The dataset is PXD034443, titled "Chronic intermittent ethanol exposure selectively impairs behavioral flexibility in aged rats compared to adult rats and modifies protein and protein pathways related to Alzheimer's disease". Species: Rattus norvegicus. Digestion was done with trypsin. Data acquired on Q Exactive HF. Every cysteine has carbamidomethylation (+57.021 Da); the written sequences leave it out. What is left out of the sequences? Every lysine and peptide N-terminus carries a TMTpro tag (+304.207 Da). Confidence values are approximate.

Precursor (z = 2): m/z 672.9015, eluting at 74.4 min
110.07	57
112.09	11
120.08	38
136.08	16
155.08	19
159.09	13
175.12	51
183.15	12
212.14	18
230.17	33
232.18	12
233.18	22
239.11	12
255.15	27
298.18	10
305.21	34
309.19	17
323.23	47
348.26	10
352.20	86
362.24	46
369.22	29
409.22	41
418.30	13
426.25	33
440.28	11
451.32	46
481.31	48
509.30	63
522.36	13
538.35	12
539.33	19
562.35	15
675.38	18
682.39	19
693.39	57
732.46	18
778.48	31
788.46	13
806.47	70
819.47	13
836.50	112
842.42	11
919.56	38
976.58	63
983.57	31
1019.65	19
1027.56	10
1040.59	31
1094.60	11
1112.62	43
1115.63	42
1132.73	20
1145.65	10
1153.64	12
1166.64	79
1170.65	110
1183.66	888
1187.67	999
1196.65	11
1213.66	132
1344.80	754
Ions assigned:
y1: 175.12
y3: 369.22
y4: 426.25
y5: 539.33
y8: 836.50
y9: 983.57
b1: 362.24
b2: 509.30
b4: 693.39
b5: 806.47
b6: 919.56
b7: 976.58
y2-17: 255.15
y3-17: 352.20
y4-17: 409.22
y8-17: 819.47
b4-18: 675.38
b5-18: 788.46
a2: 481.31
a5: 778.48
parent: 1344.80
immonium R-17: 112.09
immonium F: 120.08
intact tag: 305.21
Interpretation: GFPSILGPPR (prob. 99%)
Modifications: only the fixed ones; Molecular formula: C57[13C]7H102N14[15N]2O15; Calculated monoisotopic mass: 1343.7886 Da; Error: -0.1 ppm; Matched intensity: 37%; Bond coverage: 7 of 9; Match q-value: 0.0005; Protein's organism: Rattus norvegicus; Precursor neutral mass: 1343.788 Da